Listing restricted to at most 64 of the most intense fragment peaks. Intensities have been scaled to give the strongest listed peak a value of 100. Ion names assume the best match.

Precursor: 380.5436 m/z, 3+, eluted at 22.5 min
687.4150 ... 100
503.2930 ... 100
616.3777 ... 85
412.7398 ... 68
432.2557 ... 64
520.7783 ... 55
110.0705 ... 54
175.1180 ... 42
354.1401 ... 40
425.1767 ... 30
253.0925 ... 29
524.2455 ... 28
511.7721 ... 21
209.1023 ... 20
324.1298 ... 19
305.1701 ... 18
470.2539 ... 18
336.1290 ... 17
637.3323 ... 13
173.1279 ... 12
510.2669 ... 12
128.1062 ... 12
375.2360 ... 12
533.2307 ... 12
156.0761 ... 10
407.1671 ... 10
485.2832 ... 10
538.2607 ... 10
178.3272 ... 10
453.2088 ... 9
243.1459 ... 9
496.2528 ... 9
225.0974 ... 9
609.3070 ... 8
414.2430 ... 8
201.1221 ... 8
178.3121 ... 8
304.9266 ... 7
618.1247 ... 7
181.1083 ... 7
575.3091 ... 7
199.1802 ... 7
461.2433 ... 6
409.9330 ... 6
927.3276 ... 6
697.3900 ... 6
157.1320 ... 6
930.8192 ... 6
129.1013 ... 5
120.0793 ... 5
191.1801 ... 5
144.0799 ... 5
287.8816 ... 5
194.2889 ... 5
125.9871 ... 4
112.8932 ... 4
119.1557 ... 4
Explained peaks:
- y1, 175.1180
- y3, 375.2360
- y4, 432.2557
- y5, 503.2930
- y6, 616.3777
- y7, 687.4150
- y8²⁺, 412.7398
- y9²⁺, 470.2539
- y10²⁺, 520.7783
- b2, 201.1221
- b4, 453.2088
- b5, 524.2455
- b6, 637.3323
- y4-H2O, 414.2430
- y5-H2O, 485.2832
- y5-H2O²⁺, 243.1459
- y9-H2O²⁺, 461.2433
- y10-H2O²⁺, 511.7721
- a2, 173.1279
- a5, 496.2528
- int HA-CO, 181.1083
- int HA, 209.1023
- int N(deam)H-CO, 225.0974
- int N(deam)H, 253.0925
- int N(deam)HA, 324.1298
- int TN(deam)H-H2O, 336.1290
- int TN(deam)H, 354.1401
- int TN(deam)HA, 425.1767
- imm H, 110.0705
Peptide matches: {"VTN(deam)HAIAGTVR": "secure"}
Mods: deamidation on N3
Chemical formula: C48H82N16O16
Calculated mass: 1138.6095 Da
Error: -0.4 ppm
Share of listed intensity explained: 81%
Cleavages seen: 9 of 10
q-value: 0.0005
Observed mass: 1138.609 Da

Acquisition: The study covers Yarrowia lipolytica and Rhodotorula toruloides. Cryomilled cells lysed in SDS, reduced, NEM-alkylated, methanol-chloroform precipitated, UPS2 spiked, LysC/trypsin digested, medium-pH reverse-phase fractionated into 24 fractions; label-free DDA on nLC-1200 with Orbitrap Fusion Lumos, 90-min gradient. Conditions of this sample: strain: IFO0880; material: cells; method: label-free data-dependent acquisition, Orbitrap Fusion Lumos. Digested with trypsin. Fragmentation: HCD.